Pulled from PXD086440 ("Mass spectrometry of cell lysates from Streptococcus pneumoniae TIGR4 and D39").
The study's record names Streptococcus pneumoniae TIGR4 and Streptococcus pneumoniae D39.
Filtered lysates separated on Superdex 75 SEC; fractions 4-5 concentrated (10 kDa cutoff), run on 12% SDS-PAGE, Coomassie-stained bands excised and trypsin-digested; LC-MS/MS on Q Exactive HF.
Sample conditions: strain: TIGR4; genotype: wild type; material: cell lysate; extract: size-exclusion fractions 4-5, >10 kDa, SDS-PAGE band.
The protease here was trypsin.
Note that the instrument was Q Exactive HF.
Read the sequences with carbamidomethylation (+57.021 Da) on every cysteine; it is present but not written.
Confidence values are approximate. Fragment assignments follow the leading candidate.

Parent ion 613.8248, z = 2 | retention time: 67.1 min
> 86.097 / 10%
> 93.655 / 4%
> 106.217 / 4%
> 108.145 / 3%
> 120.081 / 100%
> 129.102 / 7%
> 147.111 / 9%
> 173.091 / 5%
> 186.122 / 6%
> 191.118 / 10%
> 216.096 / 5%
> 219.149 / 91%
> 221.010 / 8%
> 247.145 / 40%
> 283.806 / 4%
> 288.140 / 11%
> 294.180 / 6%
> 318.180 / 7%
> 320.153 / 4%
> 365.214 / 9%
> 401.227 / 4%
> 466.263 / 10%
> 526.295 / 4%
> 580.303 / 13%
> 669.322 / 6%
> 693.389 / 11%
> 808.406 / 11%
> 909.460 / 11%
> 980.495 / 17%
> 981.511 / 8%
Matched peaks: 147.111 is y1 +K; 294.180 is y2 +F; 365.214 is y3 +A; 466.263 is y4 +T; 580.303 is y5 +N; 693.389 is y6 +L; 808.406 is y7 +D; 909.460 is y8 +T; 980.495 is y9 +A; 247.145 is b2 +VF; 318.180 is b3 +A; 129.102 is y1-18; 219.149 is a2; 173.091 is internal AT; 216.096 is internal NT; 86.097 is L/I immonium; 120.081 is F immonium
Ranking:
1) VFATDLNTAFK	secure
Modified residues: none
Explained intensity: 83%
Protein match: Ribulose-5-phosphate reductase (tarJ, Q8DPI3)
Protein positions: 329-339
Taxon: Streptococcus pneumoniae
Observed mass: 1225.635 Da
Order taken from the database: V1-F2